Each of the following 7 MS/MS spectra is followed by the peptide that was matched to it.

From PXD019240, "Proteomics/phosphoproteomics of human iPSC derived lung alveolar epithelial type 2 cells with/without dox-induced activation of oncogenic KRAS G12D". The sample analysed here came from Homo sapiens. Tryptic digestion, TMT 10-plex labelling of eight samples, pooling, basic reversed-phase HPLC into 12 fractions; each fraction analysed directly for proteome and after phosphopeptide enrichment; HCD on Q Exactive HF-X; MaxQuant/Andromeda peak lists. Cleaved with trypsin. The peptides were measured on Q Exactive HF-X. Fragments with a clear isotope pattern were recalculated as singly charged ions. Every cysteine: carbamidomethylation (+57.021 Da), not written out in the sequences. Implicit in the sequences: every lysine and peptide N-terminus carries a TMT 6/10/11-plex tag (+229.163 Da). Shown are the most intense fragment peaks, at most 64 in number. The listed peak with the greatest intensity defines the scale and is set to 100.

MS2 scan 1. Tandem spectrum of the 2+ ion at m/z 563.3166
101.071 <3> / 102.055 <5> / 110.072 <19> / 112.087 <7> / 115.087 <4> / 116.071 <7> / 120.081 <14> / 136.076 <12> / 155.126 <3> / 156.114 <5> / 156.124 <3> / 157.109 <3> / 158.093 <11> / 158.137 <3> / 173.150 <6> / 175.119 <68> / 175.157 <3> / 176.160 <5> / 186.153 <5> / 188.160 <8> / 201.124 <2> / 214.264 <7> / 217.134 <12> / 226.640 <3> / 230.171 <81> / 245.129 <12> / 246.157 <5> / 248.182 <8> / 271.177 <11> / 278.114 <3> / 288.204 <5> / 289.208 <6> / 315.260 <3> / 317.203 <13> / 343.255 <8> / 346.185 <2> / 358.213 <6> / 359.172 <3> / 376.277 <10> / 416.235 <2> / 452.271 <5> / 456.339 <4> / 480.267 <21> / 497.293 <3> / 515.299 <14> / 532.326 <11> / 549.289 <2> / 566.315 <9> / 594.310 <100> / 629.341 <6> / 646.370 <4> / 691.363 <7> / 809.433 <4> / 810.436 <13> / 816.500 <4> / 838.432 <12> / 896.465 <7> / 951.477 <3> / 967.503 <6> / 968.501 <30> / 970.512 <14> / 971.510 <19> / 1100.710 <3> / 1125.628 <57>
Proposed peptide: SYNPFLR (confidence 98%)
Calculated mass: 1124.6181 Da
Precursor error: +0.5 ppm
Backbone bonds with an ion: 6 of 6
Protein: Probable thioesterase PNKD (PNKD, Q8N490)
Order not shown by the fragments: none
Explained peaks: immonium R-NH3 at 112.087, immonium F at 120.081, immonium Y at 136.076, y1-H2O at 157.109, y1-NH3 at 158.093, y1 at 175.119, int PF-CO at 217.134, cleaved tag at 230.171, int PF at 245.129, y2-NH3 at 271.177, int YN at 278.114, y2 at 288.204, a1 at 289.208, b1 at 317.203, int PFL at 358.213, int NPF at 359.172, a2 at 452.271, b2 at 480.267, y4-NH3 at 515.299, y4 at 532.326, a3 at 566.315, b3 at 594.310, y5-NH3 at 629.341, y5 at 646.370, b4 at 691.363, y6 at 809.433, a5 at 810.436, b5 at 838.432, prec at 1125.628

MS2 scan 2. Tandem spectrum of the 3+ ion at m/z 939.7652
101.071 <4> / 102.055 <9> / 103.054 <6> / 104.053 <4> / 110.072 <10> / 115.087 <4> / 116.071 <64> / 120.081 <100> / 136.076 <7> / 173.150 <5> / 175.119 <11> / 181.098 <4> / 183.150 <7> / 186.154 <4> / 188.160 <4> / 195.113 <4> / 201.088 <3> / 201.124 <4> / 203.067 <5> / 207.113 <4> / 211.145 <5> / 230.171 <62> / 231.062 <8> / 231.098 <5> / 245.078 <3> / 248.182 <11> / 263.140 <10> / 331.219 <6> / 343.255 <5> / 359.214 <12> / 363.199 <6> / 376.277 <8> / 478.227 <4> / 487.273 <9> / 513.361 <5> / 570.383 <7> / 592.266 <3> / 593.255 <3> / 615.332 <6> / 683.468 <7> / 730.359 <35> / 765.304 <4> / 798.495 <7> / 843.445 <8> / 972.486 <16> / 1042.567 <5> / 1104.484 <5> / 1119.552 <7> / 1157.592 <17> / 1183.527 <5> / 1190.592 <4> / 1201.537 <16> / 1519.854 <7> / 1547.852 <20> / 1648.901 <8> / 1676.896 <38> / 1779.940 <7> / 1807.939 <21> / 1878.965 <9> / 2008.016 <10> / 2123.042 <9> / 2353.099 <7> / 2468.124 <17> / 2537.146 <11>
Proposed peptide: EQQDLEFAKEMAEDDDDSFP (confidence 99%)
Calculated mass: 2816.2740 Da
Precursor error: -0.1 ppm
Backbone bonds with an ion: 18 of 19
Protein: 26S proteasome non-ATPase regulatory subunit 3 (PSMD3, O43242)
Order not shown by the fragments: none
Explained peaks: immonium Q at 101.071, immonium E at 102.055, immonium M at 104.053, y1 at 116.071, immonium F at 120.081, int AE at 201.088, int DS at 203.067, cleaved tag at 230.171, int DD at 231.062, int ED at 245.078, y2 at 263.140, a1 at 331.219, b1 at 359.214, b2 at 487.273, b3 at 615.332, b4 at 730.359, b5 at 843.445, b6 at 972.486, b7 at 1119.552, b8 at 1190.592, a9 at 1519.854, b9 at 1547.852, a10 at 1648.901, b10 at 1676.896, a11 at 1779.940, b11 at 1807.939, b12 at 1878.965, b13 at 2008.016, b14 at 2123.042, b16 at 2353.099, b17 at 2468.124, b18-H2O at 2537.146

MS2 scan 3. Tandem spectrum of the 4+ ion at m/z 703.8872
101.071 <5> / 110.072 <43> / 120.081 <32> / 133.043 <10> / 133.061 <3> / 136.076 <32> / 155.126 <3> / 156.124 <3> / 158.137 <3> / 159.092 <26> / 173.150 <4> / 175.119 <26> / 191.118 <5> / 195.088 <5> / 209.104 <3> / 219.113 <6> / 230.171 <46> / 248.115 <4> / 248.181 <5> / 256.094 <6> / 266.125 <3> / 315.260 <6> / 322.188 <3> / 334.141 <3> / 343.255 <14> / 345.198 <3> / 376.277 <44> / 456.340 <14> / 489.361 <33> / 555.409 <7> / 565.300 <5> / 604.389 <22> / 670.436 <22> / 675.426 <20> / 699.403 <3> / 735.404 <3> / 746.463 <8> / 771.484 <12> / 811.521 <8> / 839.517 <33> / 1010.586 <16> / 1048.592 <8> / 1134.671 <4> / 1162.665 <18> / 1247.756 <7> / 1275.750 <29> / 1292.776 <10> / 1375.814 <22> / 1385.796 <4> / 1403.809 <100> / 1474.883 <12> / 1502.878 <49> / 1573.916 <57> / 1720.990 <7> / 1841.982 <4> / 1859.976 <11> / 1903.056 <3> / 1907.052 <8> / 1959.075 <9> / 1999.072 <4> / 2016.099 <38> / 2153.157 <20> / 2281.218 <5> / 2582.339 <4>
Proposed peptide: DKHPPELQVAFADCAADIK (confidence 99%)
Calculated mass: 2811.5198 Da
Precursor error: -0.0 ppm
Backbone bonds with an ion: 14 of 18
Protein: Small ribosomal subunit protein mS39 (PTCD3, Q96EY7)
Order not shown by the fragments: K2-H3, P4-E6, A12-D13
Explained peaks: immonium Q at 101.071, immonium H at 110.072, immonium F at 120.081, immonium C(cam) at 133.043, int AF-CO at 191.118, int AF at 219.113, cleaved tag at 230.171, int FAD at 334.141, b1 at 345.198, y1 at 376.277, y2 at 489.361, int PPELQ at 565.300, y3 at 604.389, y4 at 675.426, y5 at 746.463, a3 at 811.521, b3 at 839.517, a6 at 1134.671, b6 at 1162.665, a7 at 1247.756, b7 at 1275.750, a8 at 1375.814, b8-H2O at 1385.796, b8 at 1403.809, a9 at 1474.883, b9 at 1502.878, b10 at 1573.916, b11 at 1720.990, b13 at 1907.052

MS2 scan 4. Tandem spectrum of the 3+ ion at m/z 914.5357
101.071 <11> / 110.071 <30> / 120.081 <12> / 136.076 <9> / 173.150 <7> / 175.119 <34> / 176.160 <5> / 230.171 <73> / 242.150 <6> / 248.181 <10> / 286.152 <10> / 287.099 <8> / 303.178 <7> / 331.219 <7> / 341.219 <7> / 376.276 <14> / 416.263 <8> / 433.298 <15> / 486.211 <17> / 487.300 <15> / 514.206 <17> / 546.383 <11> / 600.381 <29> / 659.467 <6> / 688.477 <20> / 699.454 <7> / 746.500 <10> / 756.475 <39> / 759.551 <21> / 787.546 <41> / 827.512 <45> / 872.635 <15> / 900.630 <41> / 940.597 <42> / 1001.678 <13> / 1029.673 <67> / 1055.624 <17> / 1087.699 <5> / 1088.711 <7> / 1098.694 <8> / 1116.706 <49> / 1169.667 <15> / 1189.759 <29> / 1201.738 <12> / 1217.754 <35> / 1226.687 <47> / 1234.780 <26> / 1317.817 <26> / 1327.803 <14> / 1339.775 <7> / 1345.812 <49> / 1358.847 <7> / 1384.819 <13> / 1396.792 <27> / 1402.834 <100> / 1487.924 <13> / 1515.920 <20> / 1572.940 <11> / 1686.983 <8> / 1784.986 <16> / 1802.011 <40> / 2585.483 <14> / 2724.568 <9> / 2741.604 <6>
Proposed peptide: TKVIESTQGLGNDLAGVLALQR (confidence 99%)
Calculated mass: 2740.5853 Da
Precursor error: -0.0 ppm
Backbone bonds with an ion: 21 of 21
Protein: Spectrin beta chain, non-erythrocytic 2 (SPTBN2, O15020)
Order not shown by the fragments: none
Explained peaks: immonium Q at 101.071, y1 at 175.119, cleaved tag at 230.171, int LQ at 242.150, y2-NH3 at 286.152, int GND at 287.099, y2 at 303.178, b1 at 331.219, int LAGV at 341.219, y3 at 416.263, y4 at 487.300, y5 at 600.381, b2 at 688.477, y6 at 699.454, y7 at 756.475, a3 at 759.551, b3 at 787.546, y8 at 827.512, a4 at 872.635, b4 at 900.630, y9 at 940.597, a5 at 1001.678, b5 at 1029.673, y10 at 1055.624, a6 at 1088.711, b6-H2O at 1098.694, b6 at 1116.706, y11 at 1169.667, a7 at 1189.759, b7 at 1217.754, y12 at 1226.687, a8 at 1317.817, b8-H2O at 1327.803, y13 at 1339.775, b8 at 1345.812, b9-H2O at 1384.819, y14 at 1396.792, b9 at 1402.834, a10 at 1487.924, b10 at 1515.920, b11 at 1572.940, b12 at 1686.983, b13-NH3 at 1784.986, b13 at 1802.011, prec at 2741.604

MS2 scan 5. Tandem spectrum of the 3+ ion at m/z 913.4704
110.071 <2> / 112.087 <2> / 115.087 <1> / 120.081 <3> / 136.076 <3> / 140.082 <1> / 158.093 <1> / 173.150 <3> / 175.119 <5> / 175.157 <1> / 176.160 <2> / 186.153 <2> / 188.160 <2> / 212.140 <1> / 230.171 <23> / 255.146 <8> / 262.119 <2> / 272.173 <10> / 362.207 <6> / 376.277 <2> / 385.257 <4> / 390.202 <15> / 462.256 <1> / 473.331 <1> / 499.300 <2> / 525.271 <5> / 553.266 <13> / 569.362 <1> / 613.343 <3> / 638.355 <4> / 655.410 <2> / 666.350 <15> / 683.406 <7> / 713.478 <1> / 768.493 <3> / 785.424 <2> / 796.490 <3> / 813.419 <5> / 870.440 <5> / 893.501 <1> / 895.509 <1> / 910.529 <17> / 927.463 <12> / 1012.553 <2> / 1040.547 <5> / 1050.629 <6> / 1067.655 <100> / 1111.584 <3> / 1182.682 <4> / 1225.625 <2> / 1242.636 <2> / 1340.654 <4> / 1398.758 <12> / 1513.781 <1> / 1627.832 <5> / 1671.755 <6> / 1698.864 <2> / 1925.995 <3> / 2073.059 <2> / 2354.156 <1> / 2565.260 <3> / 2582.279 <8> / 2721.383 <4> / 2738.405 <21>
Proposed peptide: CYLFGGLANDSEDPKNNIPR (confidence 99%)
Calculated mass: 2737.3899 Da
Precursor error: -0.2 ppm
Backbone bonds with an ion: 17 of 19
Protein: Host cell factor 1 (HCFC1, P51610)
Order not shown by the fragments: S11-E12, P14-K15
Explained peaks: immonium R-NH3 at 112.087, immonium F at 120.081, immonium Y at 136.076, y1-NH3 at 158.093, y1 at 175.119, cleaved tag at 230.171, y2-NH3 at 255.146, int FGG at 262.119, y2 at 272.173, a1 at 362.207, y3 at 385.257, b1 at 390.202, y4 at 499.300, a2 at 525.271, b2 at 553.266, int PKN at 569.362, y5 at 613.343, a3 at 638.355, b3 at 666.350, int PKNN at 683.406, a4 at 785.424, int PKNNI at 796.490, b4 at 813.419, b5 at 870.440, b6 at 927.463, a7 at 1012.553, b7 at 1040.547, y7-NH3 at 1050.629, y7 at 1067.655, b8 at 1111.584, y8 at 1182.682, b9 at 1225.625, b10 at 1340.654, y10 at 1398.758, y11 at 1513.781, y12 at 1627.832, b13 at 1671.755, y13 at 1698.864, y16 at 1925.995, y17 at 2073.059, b17 at 2354.156, prec at 2738.405

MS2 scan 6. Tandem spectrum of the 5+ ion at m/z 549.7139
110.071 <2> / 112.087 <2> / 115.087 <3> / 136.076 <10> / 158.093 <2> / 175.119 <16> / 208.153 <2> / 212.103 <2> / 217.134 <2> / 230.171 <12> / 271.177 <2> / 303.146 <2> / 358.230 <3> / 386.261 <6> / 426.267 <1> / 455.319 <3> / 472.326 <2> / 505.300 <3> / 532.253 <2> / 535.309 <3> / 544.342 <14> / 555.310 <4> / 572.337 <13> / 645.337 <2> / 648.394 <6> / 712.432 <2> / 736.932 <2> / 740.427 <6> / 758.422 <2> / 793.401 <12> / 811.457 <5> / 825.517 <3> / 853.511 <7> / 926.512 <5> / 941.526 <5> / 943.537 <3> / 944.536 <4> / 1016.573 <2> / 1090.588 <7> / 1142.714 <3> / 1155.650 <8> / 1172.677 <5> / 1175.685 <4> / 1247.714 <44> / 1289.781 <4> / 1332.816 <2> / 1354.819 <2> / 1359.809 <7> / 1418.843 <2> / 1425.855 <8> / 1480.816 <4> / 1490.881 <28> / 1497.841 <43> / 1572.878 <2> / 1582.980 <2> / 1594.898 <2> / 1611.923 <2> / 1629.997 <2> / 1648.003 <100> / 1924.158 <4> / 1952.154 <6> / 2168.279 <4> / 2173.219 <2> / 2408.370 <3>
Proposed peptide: RGEPAIYRPLDPKPFPNYR (confidence 99%)
Calculated mass: 2743.5328 Da
Precursor error: +0.1 ppm
Backbone bonds with an ion: 9 of 18
Protein: Double-stranded RNA-binding protein Staufen homolog 2 (STAU2, Q9NUL3)
Order not shown by the fragments: R1-E3, P4-A5, P9-D11, P14-Y18
Explained peaks: immonium R-NH3 at 112.087, immonium Y at 136.076, y1-NH3 at 158.093, y1 at 175.119, int PN at 212.103, cleaved tag at 230.171, b2-NH3 at 426.267, int PK at 455.319, y4-NH3 at 532.253, a3 at 544.342, b3-NH3 at 555.310, b3 at 572.337, a5 at 712.432, b5 at 740.427, y6 at 793.401, a6 at 825.517, b6 at 853.511, b7 at 1016.573, b8-NH3 at 1155.650, b8 at 1172.677, y8 at 1247.714, b11-NH3 at 1480.816, b11 at 1497.841, y11 at 1572.878, b12 at 1594.898, a13 at 1924.158, b13 at 1952.154, y16 at 2173.219

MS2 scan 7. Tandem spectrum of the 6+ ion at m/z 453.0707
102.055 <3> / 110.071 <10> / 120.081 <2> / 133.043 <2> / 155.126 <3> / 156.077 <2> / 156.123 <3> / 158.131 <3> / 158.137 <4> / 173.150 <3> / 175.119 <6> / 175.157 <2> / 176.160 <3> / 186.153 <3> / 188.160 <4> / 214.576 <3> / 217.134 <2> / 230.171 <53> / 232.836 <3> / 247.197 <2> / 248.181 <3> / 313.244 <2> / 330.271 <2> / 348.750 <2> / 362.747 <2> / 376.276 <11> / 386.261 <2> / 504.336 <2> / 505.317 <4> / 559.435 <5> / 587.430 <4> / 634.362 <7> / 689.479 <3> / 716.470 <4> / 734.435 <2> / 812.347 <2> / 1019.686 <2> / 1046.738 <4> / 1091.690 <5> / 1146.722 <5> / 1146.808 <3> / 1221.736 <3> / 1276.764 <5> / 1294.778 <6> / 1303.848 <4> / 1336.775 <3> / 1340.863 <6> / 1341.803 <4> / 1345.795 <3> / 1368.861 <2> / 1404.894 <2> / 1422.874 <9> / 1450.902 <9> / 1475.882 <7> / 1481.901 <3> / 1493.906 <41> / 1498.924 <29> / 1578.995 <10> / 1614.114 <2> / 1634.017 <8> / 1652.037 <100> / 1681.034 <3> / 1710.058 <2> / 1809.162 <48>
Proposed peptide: KHTGEKPFECPNCHER (confidence 90%)
Calculated mass: 2712.3833 Da
Precursor error: -1.0 ppm
Backbone bonds with an ion: 5 of 15
Protein: Zinc finger protein 131 (ZNF131, P52739)
Order not shown by the fragments: T3-K6, P7-C10, P11-E15
Explained peaks: immonium E at 102.055, immonium H at 110.071, immonium F at 120.081, immonium C(cam) at 133.043, y1 at 175.119, cleaved tag at 230.171, b2++ at 362.747, a1 at 559.435, b1 at 587.430, y6 at 812.347, a6 at 1340.863, b6 at 1368.861